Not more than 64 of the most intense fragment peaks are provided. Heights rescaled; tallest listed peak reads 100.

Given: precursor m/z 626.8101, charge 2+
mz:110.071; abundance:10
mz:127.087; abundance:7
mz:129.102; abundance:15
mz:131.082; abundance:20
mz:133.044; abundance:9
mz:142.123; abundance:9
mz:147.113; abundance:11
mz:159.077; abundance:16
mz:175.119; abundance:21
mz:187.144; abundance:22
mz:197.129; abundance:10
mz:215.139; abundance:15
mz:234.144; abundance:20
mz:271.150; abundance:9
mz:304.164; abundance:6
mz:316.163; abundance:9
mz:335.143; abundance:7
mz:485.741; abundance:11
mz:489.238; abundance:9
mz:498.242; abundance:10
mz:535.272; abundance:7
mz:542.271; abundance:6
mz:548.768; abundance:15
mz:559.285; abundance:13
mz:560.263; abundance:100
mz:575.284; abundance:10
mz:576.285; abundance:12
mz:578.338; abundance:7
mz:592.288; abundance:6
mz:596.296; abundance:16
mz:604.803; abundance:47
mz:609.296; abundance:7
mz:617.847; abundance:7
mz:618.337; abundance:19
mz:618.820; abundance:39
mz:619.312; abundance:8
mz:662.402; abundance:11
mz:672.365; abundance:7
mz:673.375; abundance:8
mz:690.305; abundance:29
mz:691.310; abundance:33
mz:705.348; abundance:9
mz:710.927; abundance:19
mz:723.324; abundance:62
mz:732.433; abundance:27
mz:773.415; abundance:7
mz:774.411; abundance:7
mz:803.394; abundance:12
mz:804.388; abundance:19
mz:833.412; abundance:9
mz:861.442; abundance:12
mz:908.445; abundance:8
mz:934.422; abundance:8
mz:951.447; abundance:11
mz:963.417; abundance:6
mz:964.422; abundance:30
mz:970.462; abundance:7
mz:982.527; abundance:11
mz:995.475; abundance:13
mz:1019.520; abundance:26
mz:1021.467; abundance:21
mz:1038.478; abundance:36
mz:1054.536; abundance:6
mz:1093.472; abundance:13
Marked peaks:
* 175.119 = y1 +R
* 560.263 = y4 +PQC[+57.0215]
* 723.324 = y5 +Y
* 951.447 = y7 +GK[+43.0058]
* 1038.478 = y8 +S
* 215.139 = b2 +LT
* 934.422 = y7-NH3
* 197.129 = b2-H2O
* 187.144 = a2
* 316.163 = int. SGK[+43.0058]
* 133.044 = immonium C(cam)
Suggested sequence: LTSGK[+43.0058]YPQC[+57.0215]R (0.90)
Modifications: carbamylation on K5 and carbamidomethylation on C9 | Molecular formula: C52H85N17O17S | Calculated monoisotopic mass: 1251.6030 Da | Precursor error: +2.1 ppm | Explained intensity: 29% | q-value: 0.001 | From protein: Ribonuclease K6 (RNASE6, Q93091)

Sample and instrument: The sample was taken from Homo sapiens. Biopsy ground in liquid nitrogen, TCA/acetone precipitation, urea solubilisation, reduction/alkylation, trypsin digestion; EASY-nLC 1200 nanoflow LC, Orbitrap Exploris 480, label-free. Conditions of this sample: material: colon biopsy tissue; clinical group: severe ulcerative colitis; treatment: none (no infliximab history). Enzyme used for proteolysis: trypsin. Mass spectrometer Orbitrap Exploris 480, fragmentation HCD.